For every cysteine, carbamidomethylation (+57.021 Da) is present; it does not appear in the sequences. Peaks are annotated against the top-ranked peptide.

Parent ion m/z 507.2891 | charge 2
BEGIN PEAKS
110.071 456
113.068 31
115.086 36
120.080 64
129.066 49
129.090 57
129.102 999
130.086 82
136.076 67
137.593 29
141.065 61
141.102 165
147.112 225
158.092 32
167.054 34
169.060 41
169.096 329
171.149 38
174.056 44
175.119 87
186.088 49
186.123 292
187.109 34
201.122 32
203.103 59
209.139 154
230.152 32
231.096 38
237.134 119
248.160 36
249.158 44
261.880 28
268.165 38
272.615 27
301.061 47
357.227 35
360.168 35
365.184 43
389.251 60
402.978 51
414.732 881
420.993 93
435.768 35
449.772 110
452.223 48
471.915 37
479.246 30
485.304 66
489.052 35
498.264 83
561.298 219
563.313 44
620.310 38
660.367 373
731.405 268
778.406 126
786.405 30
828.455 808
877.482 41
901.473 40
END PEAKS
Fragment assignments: 175.12: y(1); 389.25: y(3); 561.30: y(5); 660.37: y(6); 731.41: y(7); 828.46: y(8); 414.73: y(8)++; 186.12: b(2); 158.09: y(1)-NH3; 169.10: b(2)-NH3; 268.17: internal PAV
Candidate: GKPAVGDTLR 99%
Precursor mass error: -2.9 ppm | Matched intensity: 45% | Bond coverage: 6 of 9 | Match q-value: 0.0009 | Observed mass: 1012.564 Da

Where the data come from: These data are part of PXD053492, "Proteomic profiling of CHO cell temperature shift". Sample: Cricetulus griseus. Experimental condition: strain: CHO-K1 (monoclonal antibody producing); material: cells; medium: SFM-II; treatment: temperature shift to 31 °C. Protein digestion was performed with trypsin. Instrument = Orbitrap Eclipse; fragmentation = HCD.